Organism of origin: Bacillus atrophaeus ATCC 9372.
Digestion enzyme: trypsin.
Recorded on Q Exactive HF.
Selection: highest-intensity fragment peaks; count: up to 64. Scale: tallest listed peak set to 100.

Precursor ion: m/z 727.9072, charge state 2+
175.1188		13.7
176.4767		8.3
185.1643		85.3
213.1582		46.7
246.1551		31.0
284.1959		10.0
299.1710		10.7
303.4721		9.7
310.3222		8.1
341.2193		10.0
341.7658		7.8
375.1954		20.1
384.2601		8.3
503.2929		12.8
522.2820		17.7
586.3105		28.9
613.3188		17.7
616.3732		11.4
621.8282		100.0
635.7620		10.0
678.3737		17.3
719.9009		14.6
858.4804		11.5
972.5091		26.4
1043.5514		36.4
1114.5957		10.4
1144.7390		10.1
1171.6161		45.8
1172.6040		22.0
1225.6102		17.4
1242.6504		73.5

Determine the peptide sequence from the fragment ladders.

Since the precursor at m/z 727.9072 has charge 2+, its neutral mass is 1453.800 Da.

y-ion ladder, read starting at the C-terminus, from H2O plus a proton (19.018):
y1 175.1188: +156.1010 = R
y2 246.1551: +71.0363 = A
y3 375.1954: +129.0403 = E
y4 503.2929: +128.0975 = K
y5 616.3732: +113.0803 = L/I
y7 858.4804: +242.1072 = a gap (could be E + L/I, or N + Q, in either order)
y8 972.5091: +114.0287 = N
y9 1043.5514: +71.0423 = A
y10 1114.5957: +71.0443 = A
y11 1171.6161: +57.0204 = G
y12 1242.6504: +71.0343 = A
Whole peptide (MH+) minus the last y ion: 212.16 = a gap (could be L/I + V, in either order)

b ladder (N-terminus first), start = proton (1.007):
b2 213.1582: +212.1509 = a gap (could be L/I + V, in either order)
b3 284.1959: +71.0377 = A
b4 341.2193: +57.0234 = G

Putting the steps together: <gap 212.1509>AGAAN<gap 242.1072>LKEAR. This is not a full sequence. I and L are not distinguished.

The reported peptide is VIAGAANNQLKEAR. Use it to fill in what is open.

- VI: calculated 212.152, observed 212.1509
- NQ: calculated 242.102, observed 242.1072
Its calculated mass is 1453.800 Da, and the precursor gives 1453.800.

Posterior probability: 99%
Ions assigned:
175.1188 → y1
246.1551 → y2
375.1954 → y3
503.2929 → y4
616.3732 → y5
858.4804 → y7
972.5091 → y8
1043.5514 → y9
522.2820 → y9²⁺
1114.5957 → y10
1171.6161 → y11
586.3105 → y11²⁺
1242.6504 → y12
621.8282 → y12²⁺
678.3737 → y13²⁺
213.1582 → b2
284.1959 → b3
341.2193 → b4
1225.6102 → y12-NH3
613.3188 → y12-NH3²⁺
185.1643 → a2